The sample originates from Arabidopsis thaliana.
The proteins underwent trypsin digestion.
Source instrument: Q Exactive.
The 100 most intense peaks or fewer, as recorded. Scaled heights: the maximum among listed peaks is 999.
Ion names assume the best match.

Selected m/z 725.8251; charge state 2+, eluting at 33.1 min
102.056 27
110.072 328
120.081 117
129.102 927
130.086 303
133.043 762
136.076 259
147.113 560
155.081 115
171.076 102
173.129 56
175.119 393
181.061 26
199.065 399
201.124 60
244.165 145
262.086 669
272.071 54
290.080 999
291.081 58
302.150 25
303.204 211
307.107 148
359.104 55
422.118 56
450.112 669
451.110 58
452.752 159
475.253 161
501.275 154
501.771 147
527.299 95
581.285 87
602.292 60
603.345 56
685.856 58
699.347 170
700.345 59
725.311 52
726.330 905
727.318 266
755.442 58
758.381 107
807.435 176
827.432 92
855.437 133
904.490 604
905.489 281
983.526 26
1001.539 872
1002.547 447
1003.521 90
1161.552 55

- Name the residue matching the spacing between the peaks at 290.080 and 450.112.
  That is a gap of 160.032, so it matches cysteine (C) with carbamidomethylation (residue mass 160.031).

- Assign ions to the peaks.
  immonium E = 102.06, immonium F = 120.08, y1-H2O = 129.10, y1-NH3 = 130.09, a1 = 133.04, y1 = 147.11, int(PG) = 155.08, a2 = 262.09, b2-H2O = 272.07, b2 = 290.08, b2 isotope = 291.08, int(PGF) = 302.15, y3 = 303.20, a3 = 422.12, b3 = 450.11, y9^2 = 452.75, y5 = 475.25, y10^2 = 501.28, int(PPGFK) = 527.30, y11^2 = 581.29, int(PGFKGD) = 602.29, y6 = 603.35, y8 = 807.44, y9 = 904.49, y9 isotope = 905.49, y10-H2O = 983.53, y10 = 1001.54, y10 isotope = 1002.55

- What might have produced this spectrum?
  #1 C(+57.02)EC(+57.02)PPGFKGDGVK: 99%

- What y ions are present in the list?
  y1, y3, y5, y6, y8, y9, y10 and y11.

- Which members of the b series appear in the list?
  b2 and b3.

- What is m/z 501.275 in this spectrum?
  The peak at m/z 501.275 is the ion y10^2, which here means the last 10 residues (PPGFKGDGVK), charge 2+.

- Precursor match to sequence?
  Calculated m/z 725.8263 implies an error of -1.7 ppm.